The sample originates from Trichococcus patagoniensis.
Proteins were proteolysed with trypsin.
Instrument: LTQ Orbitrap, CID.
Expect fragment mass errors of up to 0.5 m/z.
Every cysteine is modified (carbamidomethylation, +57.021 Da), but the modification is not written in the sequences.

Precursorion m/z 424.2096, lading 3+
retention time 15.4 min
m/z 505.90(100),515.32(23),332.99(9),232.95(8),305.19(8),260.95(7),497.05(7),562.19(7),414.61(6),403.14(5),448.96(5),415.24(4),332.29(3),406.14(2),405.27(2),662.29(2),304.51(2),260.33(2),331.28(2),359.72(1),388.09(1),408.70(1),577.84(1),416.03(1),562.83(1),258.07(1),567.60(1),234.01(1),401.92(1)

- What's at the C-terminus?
  Arginine, R.

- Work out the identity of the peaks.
  405.27 = y6^2, 448.96 = y7^2, 505.90 = y8^2, 562.19 = y9^2, 406.14 = b7^2, 332.99 = b6-H2O^2, 232.95 = a2

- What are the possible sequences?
  FINSGYEERR
Probability: 98%